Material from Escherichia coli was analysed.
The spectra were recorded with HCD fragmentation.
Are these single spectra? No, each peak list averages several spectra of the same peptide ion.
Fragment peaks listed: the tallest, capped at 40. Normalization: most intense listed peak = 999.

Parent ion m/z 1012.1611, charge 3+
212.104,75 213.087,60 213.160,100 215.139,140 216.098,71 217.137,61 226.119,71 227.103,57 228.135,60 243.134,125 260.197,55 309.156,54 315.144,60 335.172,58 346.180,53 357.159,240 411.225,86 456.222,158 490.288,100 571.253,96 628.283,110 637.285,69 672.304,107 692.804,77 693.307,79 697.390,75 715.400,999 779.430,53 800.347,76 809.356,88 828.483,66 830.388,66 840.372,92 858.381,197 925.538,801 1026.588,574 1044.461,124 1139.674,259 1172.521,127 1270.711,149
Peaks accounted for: 260.197 is y(2) +LK, 490.288 is y(4) +TE, 715.400 is y(7) +PGA, 828.483 is y(8) +L, 925.538 is y(9) +P, 1026.588 is y(10) +T, 1139.674 is y(11) +I, 1270.711 is y(12) +M, 357.159 is b(3) +C(cam)PV, 571.253 is b(5) +VD, 672.304 is b(6) +T, 858.381 is b(7) +W, 1044.461 is b(8) +W, 1172.521 is b(9) +Q, 697.390 is y(7)-H2O, 840.372 is b(7)-H2O, 830.388 is a(7), 215.139 is internal IT, 216.098 is internal TGG, 226.119 is internal PGA, 243.134 is internal EL, 315.144 is internal WQ, 346.180 is internal MIT, 411.225 is internal PVVD
Sequence: C(cam)PVVDTWWQTETGGFMITPLPGATELK - 99%
Theoretical neutral mass: 3033.4616 Da; Backbone bonds with an ion: 14 of 26; Organism: Escherichia coli; Residues whose order the peaks leave open: C1-V3, V4-D5, T10-F15, P21-A23, T24-E25, L26-K27